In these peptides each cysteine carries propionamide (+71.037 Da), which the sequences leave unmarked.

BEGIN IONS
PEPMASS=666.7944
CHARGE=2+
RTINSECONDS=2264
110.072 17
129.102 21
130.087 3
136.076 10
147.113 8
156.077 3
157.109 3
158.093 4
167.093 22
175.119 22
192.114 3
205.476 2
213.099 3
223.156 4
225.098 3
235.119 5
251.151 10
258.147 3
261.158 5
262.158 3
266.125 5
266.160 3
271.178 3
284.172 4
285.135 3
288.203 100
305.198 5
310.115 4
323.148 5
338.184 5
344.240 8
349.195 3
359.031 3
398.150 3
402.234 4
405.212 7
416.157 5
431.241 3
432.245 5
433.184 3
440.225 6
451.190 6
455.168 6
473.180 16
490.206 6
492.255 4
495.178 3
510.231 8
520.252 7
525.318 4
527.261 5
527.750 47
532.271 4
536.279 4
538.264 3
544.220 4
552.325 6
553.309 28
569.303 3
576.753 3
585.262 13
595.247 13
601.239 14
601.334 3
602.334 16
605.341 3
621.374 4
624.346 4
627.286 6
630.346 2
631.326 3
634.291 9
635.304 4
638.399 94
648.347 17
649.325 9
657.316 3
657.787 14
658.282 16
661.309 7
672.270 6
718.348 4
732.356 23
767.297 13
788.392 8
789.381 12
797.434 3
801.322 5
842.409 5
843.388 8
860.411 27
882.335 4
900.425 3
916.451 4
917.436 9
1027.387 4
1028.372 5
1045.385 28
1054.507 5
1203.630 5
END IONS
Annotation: nothing assigned
Proposed peptide: unassigned
Neutral mass: 1331.574 Da

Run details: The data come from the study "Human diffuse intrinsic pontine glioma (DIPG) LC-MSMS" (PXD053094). Taxon: Homo sapiens. Digestion of the proteins employed trypsin. The peptide ions were fragmented by HCD; the mass spectrometer was Q Exactive HF.